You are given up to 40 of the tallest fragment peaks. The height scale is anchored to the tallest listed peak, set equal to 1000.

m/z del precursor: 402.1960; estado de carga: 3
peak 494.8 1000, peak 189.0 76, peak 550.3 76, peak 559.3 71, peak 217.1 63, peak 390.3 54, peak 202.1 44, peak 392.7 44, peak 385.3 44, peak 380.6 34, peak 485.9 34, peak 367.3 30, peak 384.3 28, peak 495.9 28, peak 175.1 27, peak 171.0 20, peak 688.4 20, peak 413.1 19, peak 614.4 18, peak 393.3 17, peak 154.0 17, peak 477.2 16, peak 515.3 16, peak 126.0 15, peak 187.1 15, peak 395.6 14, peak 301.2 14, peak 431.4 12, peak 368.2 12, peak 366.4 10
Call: SEYHEQYLK(+8.01)
Conf.: 99%
PTMs: a heavy SILAC label on K9
Chemical formula: C48[13C]6H77N11[15N]2O18
Calculated mass: 1203.5652 Da
Cleavages seen: 1 of 8
Protein's organism: Staphylococcus aureus
Observed mass: 1203.566 Da
Order taken from the database: S1-E2, Y3-K9
Interpreted peaks: 494.8 is y7(2+), 217.1 is b2, 485.9 is y7-H2O(2+), 550.3 is y8-H2O(2+), 189.0 is a2

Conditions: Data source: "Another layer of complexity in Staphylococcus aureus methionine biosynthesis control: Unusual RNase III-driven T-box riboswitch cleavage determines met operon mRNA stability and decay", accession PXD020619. The sample was taken from Staphylococcus aureus subsp. aureus str. Newman. enzyme=trypsin. Frag. method: CID. Fragment tolerance: 0.5 m/z.